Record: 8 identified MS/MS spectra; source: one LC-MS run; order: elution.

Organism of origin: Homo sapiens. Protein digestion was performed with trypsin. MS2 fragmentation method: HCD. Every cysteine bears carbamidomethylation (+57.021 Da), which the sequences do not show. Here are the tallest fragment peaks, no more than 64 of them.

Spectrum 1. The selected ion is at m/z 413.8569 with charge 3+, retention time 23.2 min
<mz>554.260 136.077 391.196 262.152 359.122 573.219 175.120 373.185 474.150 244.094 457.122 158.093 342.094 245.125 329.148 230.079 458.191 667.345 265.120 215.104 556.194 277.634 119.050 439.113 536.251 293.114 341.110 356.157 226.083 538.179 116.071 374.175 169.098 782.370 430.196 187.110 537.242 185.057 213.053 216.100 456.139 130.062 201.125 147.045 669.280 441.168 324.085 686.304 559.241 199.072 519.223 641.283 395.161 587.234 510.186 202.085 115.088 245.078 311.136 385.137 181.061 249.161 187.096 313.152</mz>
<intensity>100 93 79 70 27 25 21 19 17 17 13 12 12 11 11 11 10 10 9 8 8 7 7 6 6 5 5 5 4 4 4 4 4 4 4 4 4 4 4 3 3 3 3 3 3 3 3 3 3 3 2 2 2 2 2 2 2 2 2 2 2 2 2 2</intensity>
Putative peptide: VDNEDIYESR
Assignment confidence: secure
Also possible: none in contention
Annotation:
136.077 → immonium Y
158.093 → y1-NH3
175.120 → y1
187.096 → y3-H2O²⁺
187.110 → a2
202.085 → internal DN-CO
215.104 → b2
216.100 → internal NE-CO
226.083 → internal NE-H2O
230.079 → internal DN
244.094 → internal NE
245.078 → internal ED
245.125 → y2-NH3
262.152 → y2
265.120 → internal YE-CO
277.634 → y4²⁺
293.114 → internal YE
311.136 → b3-H2O
329.148 → b3
341.110 → internal DNE-H2O
359.122 → internal DNE
373.185 → y3-H2O
391.196 → y3
430.196 → a4
441.168 → b4-NH3
458.191 → b4
474.150 → internal DNED
536.251 → y4-H2O
554.260 → y4
556.194 → b5-NH3
573.219 → b5
667.345 → y5
669.280 → b6-NH3
686.304 → b6
782.370 → y6

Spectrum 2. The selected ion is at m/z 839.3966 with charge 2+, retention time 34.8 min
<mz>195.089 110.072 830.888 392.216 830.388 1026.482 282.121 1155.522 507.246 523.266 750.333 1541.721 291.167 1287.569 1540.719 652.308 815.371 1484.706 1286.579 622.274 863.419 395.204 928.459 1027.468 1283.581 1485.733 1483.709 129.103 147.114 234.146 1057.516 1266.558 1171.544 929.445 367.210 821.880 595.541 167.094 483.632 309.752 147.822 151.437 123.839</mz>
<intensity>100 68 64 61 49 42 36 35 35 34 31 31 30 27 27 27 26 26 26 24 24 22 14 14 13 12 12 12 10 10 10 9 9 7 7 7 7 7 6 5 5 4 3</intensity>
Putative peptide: HGSLQEYLQN[+0.9840]DTGSK
Assignment confidence: probable
Also possible: none in contention
Annotation:
110.072 → immonium H
129.103 → y1-H2O
147.114 → y1
167.094 → a2
195.089 → b2
234.146 → y2
282.121 → b3
291.167 → y3
367.210 → a4
392.216 → y4
395.204 → b4
507.246 → y5
523.266 → b5
622.274 → y6
652.308 → b6
750.333 → y7
815.371 → b7
830.388 → precursor-H2O²⁺
830.888 → precursor-NH3²⁺
863.419 → y8
928.459 → b8
1026.482 → y9
1155.522 → y10
1171.544 → b10
1266.558 → y11-NH3
1283.581 → y11
1286.579 → b11
1483.709 → y13
1540.719 → y14
1541.721 → y14+i

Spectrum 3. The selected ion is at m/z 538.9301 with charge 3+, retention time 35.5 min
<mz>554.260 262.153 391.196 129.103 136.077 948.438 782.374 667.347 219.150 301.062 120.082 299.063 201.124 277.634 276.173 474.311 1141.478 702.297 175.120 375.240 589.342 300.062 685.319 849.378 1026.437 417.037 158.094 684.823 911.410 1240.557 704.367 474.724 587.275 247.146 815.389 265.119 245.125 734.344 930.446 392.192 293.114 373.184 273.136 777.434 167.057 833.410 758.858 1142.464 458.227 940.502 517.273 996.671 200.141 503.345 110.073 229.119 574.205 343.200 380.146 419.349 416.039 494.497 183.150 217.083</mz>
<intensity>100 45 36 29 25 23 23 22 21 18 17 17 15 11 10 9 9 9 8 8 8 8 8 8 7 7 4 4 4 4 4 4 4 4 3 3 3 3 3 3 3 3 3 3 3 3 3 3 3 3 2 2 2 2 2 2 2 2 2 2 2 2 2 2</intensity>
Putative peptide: VFKVDN[+0.9840]EDIYESR
Assignment confidence: secure
Also possible: none in contention
Annotation:
120.082 → immonium F
136.077 → immonium Y
158.094 → y1-NH3
175.120 → y1
201.124 → internal DI-CO
217.083 → internal ES
219.150 → a2
229.119 → internal DI
245.125 → y2-NH3
247.146 → b2
262.153 → y2
265.119 → internal YE-CO
276.173 → internal FK
277.634 → y4²⁺
293.114 → internal YE
343.200 → internal KVD
373.184 → y3-H2O
375.240 → b3
380.146 → internal YES
391.196 → y3
458.227 → internal KVDN[+0.9840]
474.311 → b4
474.724 → b8²⁺
554.260 → y4
589.342 → b5
667.347 → y5
684.823 → y11²⁺
704.367 → b6
782.374 → y6
833.410 → b7
911.410 → y7
948.438 → b8
1026.437 → y8
1141.478 → y9

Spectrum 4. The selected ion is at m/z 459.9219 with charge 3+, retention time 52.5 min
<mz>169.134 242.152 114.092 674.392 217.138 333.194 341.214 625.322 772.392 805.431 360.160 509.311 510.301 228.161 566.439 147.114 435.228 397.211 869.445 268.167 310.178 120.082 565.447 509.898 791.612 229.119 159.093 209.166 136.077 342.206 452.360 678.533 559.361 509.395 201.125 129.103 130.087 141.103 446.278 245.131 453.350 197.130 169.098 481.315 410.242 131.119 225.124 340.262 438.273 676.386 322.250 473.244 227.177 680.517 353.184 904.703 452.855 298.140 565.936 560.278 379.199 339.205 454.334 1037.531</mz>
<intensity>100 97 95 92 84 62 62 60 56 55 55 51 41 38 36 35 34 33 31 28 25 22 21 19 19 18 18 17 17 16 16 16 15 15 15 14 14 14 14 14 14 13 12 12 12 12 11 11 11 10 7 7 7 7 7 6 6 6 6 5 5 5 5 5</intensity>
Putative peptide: IQVPAPFDLSYK
Assignment confidence: secure
Also possible: none in contention
Annotation:
120.082 → immonium F
129.103 → y1-H2O
130.087 → y1-NH3
136.077 → immonium Y
147.114 → y1
225.124 → b2-NH3
242.152 → b2
268.167 → internal VPA
310.178 → y2
360.160 → internal PFD
379.199 → y3-H2O
397.211 → y3
435.228 → y7²⁺
438.273 → b4
473.244 → internal PFDL
481.315 → a5
509.311 → b5
510.301 → y4
560.278 → internal PFDLS
625.322 → y5
772.392 → y6
869.445 → y7
1037.531 → y9

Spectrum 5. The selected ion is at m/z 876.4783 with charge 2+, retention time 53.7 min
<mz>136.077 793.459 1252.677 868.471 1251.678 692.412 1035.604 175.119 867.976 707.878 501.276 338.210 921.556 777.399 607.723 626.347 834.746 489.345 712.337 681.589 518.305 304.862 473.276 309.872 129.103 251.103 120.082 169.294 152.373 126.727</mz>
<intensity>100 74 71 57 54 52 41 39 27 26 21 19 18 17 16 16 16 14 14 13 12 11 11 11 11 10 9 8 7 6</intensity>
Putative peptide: [-17.0265]-QLLYSENKTGSFLIR
Assignment confidence: secure
Also possible: none in contention
Annotation:
120.082 → immonium F
136.077 → immonium Y
175.119 → y1
251.103 → internal YS
338.210 → b3
501.276 → b4
518.305 → y9²⁺
626.347 → y11²⁺
692.412 → y6
707.878 → y12²⁺
793.459 → y7
867.976 → precursor-NH3²⁺
921.556 → y8
1035.604 → y9
1251.678 → y11
1252.677 → y11+i

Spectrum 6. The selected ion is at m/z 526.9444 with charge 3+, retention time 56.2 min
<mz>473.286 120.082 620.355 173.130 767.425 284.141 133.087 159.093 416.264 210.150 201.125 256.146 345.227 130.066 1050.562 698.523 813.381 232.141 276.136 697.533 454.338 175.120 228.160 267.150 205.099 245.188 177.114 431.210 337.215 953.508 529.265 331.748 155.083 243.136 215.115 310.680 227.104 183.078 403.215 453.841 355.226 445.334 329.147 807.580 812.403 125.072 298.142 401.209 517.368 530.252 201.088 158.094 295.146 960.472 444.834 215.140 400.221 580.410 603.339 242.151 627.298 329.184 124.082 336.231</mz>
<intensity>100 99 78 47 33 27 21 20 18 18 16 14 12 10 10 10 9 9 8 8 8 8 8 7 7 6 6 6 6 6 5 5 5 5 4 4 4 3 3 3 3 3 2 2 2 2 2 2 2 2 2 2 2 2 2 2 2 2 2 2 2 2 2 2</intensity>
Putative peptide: SLQAEPWFFGAIGR
Assignment confidence: secure
Also possible: none in contention
Annotation:
120.082 → immonium F
158.094 → y1-NH3
159.093 → immonium W
173.130 → a2
175.120 → y1
183.078 → internal AE-H2O
201.088 → internal AE
201.125 → b2
205.099 → internal FG
215.115 → y2-NH3
227.104 → internal EP
232.141 → y2
242.151 → internal LQ
256.146 → internal PW-CO
267.150 → internal FF-CO
276.136 → internal FGA
284.141 → internal PW
295.146 → internal FF
298.142 → internal AEP
310.680 → y6²⁺
329.147 → internal QAE
329.184 → b3
345.227 → y3
400.221 → b4
416.264 → y4
431.210 → internal PWF
473.286 → y5
529.265 → b5
620.355 → y6
767.425 → y7
812.403 → b7
953.508 → y8
1050.562 → y9

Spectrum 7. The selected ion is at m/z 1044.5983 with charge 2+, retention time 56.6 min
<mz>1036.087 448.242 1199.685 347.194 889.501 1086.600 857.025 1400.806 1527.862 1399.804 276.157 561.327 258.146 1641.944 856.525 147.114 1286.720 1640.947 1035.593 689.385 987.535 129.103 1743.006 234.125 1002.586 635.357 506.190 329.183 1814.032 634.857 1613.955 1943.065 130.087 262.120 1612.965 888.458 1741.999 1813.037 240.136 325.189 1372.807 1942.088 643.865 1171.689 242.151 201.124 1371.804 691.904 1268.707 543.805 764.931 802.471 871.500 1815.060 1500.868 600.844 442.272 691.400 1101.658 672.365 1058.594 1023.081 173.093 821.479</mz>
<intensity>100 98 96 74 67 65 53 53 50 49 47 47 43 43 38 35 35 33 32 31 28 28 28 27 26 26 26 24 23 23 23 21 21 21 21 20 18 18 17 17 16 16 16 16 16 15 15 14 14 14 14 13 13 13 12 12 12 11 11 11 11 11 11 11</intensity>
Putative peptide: NFDEILRVVISLQLTAEK
Assignment confidence: secure
Also possible: none in contention
Annotation:
129.103 → y1-H2O
130.087 → y1-NH3
147.114 → y1
173.093 → internal TA
201.124 → internal IS
234.125 → a2
242.151 → internal LQ
258.146 → y2-H2O
262.120 → b2
276.157 → y2
329.183 → y3-H2O
347.194 → y3
442.272 → internal ISLQ
448.242 → y4
506.190 → b4
543.805 → b9²⁺
561.327 → y5
634.857 → b11-H2O²⁺
635.357 → b11-H2O²⁺+i
643.865 → b11²⁺
672.365 → y6-NH3
689.385 → y6
691.400 → b12-H2O²⁺
691.904 → b12-H2O²⁺+i
802.471 → y7
856.525 → y15²⁺
857.025 → y15²⁺+i
871.500 → b15²⁺
888.458 → b7
889.501 → y8
987.535 → b8
1002.586 → y9
1035.593 → precursor-H2O²⁺
1036.087 → precursor-NH3²⁺
1086.600 → b9
1101.658 → y10
1171.689 → a10
1199.685 → b10
1268.707 → b11-H2O
1286.720 → b11
1371.804 → a12
1372.807 → a12+i
1399.804 → b12
1400.806 → b12+i
1527.862 → b13
1640.947 → b14
1641.944 → b14+i
1741.999 → b15
1743.006 → b15+i
1813.037 → b16
1814.032 → b16+i
1942.088 → b17

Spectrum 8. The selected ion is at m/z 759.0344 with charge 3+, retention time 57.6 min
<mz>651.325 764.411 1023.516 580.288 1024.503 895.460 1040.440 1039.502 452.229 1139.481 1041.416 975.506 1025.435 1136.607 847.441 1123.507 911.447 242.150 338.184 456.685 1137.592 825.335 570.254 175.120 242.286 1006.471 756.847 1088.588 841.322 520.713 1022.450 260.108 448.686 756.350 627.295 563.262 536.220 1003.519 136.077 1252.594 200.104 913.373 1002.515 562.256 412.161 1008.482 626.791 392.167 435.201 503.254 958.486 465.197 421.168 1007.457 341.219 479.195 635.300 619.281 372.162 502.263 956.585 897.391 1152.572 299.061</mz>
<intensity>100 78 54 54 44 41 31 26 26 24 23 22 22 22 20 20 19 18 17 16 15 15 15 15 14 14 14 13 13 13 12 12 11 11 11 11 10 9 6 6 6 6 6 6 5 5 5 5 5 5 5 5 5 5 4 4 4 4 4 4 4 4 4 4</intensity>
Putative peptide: MPYSGM[+15.9949]TGAQVIQMLAQNYR
Assignment confidence: secure
Also possible: none in contention
Annotation:
136.077 → immonium Y
175.120 → y1
200.104 → internal AQ
242.150 → internal IQ
260.108 → internal QM
338.184 → y2
341.219 → internal QVI
392.167 → b3
435.201 → y3-NH3
452.229 → y3
479.195 → b4
536.220 → b5
563.262 → y4-NH3
580.288 → y4
651.325 → y5
764.411 → y6
841.322 → b8
895.460 → y7
1006.471 → y8-NH3
1023.516 → y8
1040.440 → b10
1136.607 → y9
1139.481 → b11
1252.594 → b12